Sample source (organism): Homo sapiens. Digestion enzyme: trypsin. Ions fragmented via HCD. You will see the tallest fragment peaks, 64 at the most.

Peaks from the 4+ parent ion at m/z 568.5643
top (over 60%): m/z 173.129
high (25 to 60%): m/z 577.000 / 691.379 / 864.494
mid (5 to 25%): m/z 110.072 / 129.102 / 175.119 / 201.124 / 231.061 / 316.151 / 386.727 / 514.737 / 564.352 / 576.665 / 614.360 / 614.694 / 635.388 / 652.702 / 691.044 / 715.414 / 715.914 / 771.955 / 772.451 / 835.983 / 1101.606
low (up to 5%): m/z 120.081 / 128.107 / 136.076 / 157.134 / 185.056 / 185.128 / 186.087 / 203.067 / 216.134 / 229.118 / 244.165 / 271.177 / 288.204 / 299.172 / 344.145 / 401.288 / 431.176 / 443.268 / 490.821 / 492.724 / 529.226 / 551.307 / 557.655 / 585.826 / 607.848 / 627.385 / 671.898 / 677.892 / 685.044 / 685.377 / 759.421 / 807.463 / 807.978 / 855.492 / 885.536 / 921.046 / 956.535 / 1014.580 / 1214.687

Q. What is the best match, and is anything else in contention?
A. SIDDIGGALSKLSELHAYILR (confidence 99%)

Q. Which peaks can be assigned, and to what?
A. y1 at 175.119, y2 at 288.204, y3 at 401.288, y4 at 564.352, y5 at 635.388, y6 at 772.451, y6 2+ at 386.727, y7 at 885.536, y7 2+ at 443.268, y8 at 1014.580, y9 at 1101.606, y9 2+ at 551.307, y10 at 1214.687, y10 2+ at 607.848, y11 2+ at 671.898, y12 2+ at 715.414, y13 2+ at 771.955, y15 2+ at 835.983, y15 3+ at 557.655, y16 2+ at 864.494, y16 3+ at 576.665, y17 2+ at 921.046, y17 3+ at 614.360, y18 3+ at 652.702, y19 3+ at 691.044, b2 at 201.124, b3 at 316.151, b4 at 431.176, b12 2+ at 585.826, y2-NH3 at 271.177, y16-H2O 2+ at 855.492, a2 at 173.129, internal-AL-CO at 157.134, internal-AL at 185.128, internal-GGA at 186.087, internal-DD-CO at 203.067, internal-SK at 216.134, internal-ID at 229.118, internal-DD at 231.061, internal-IGGA at 299.172, internal-IDD at 344.145, Imm-H at 110.072, Imm-Y at 136.076, y16 3+ isotope at 577.000, y17 3+ isotope at 614.694, y19 3+ isotope at 691.379, y12 2+ isotope at 715.914

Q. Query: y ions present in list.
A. y1, y2, y3, y4, y5, y6, y7, y8, y9, y10, y11, y12, y13, y15, y16, y17, y18 and y19.

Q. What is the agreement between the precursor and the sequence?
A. The mass error is +0.5 ppm, as the calculated m/z is 568.5640.

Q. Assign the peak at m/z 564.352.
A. At m/z 564.352 the ion is y4, which denotes the last 4 residues (YILR), charge 1+.

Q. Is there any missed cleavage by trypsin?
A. 1 found, after K11.